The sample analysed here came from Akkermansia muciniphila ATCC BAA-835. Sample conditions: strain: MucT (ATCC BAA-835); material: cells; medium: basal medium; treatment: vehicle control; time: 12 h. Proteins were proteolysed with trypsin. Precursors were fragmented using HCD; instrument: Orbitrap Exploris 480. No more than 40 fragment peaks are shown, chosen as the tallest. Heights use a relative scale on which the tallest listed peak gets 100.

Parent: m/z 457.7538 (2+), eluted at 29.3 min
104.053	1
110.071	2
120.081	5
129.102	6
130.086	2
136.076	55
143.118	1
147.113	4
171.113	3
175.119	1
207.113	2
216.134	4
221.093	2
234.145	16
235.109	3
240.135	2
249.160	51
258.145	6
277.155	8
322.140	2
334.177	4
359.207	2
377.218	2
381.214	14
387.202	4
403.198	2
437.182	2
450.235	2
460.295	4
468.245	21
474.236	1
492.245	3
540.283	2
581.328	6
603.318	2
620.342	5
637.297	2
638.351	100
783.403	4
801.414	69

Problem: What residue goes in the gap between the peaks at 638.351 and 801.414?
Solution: The step is 163.063; tyrosine (Y) has residue mass 163.063 and matches it.

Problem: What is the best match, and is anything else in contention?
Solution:
* IYGLSFSK [99%]

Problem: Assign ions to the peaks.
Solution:
| m/z | ion |
|---|---|
| 120.081 | immonium F |
| 129.102 | y1-H2O |
| 130.086 | y1-NH3 |
| 136.076 | immonium Y |
| 143.118 | int GL-CO |
| 147.113 | y1 |
| 171.113 | int GL |
| 207.113 | int SF-CO |
| 216.134 | y2-H2O |
| 221.093 | int YG |
| 234.145 | y2 |
| 235.109 | int SF |
| 240.135 | int GLS-H2O |
| 249.160 | a2 |
| 258.145 | int GLS |
| 277.155 | b2 |
| 322.140 | int SFS |
| 334.177 | b3 |
| 381.214 | y3 |
| 450.235 | y4-H2O |
| 468.245 | y4 |
| 581.328 | y5 |
| 620.342 | y6-H2O |
| 638.351 | y6 |
| 783.403 | y7-H2O |
| 801.414 | y7 |